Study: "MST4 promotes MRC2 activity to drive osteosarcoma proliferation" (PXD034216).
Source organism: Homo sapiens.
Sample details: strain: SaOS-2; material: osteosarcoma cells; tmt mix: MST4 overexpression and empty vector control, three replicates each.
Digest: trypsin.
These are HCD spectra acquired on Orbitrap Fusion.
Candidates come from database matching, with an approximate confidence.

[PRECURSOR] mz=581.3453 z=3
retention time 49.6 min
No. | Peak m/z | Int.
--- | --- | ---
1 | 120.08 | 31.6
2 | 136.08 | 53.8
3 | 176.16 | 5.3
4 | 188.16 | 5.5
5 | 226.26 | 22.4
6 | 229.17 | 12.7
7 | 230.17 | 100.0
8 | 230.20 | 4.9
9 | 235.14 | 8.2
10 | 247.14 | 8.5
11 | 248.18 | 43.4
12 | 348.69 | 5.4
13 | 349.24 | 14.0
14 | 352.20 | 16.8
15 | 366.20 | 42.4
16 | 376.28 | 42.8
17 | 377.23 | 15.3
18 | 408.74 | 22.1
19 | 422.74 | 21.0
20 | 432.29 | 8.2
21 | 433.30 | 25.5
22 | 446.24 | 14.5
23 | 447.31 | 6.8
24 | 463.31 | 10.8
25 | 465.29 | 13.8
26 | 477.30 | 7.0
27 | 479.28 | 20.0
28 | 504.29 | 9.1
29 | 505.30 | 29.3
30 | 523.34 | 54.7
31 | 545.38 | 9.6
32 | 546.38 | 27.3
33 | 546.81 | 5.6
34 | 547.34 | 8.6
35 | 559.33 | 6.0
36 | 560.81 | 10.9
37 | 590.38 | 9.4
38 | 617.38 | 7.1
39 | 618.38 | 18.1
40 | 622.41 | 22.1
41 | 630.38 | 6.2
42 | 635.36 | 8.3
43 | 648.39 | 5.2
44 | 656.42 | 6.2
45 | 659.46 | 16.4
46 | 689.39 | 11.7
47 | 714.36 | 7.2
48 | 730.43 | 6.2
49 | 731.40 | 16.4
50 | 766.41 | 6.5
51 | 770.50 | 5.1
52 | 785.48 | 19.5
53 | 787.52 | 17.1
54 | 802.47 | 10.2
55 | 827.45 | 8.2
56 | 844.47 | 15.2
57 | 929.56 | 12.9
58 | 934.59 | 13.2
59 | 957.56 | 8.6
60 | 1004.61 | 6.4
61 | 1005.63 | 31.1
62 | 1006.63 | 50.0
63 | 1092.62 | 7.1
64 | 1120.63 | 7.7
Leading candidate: [+229.1629]-RESELIYVFK[+229.1629], 99%
Matched intensity: 46%
Backbone bonds with an ion: 6 of 9
Taxon: Homo sapiens
Neutral mass: 1741.014 Da
Order not shown by the fragments: R1-E4
Ions assigned:
120.08	imm F
136.08	imm Y
230.17	intact tag
366.20	b4 2+
376.28	y1
422.74	b5 2+
479.28	b6 2+
523.34	y2
560.81	b7 2+
622.41	y3
714.36	b4-NH3
731.40	b4
785.48	y4
827.45	b5-NH3
844.47	b5
929.56	a6
957.56	b6
1092.62	a7
1120.63	b7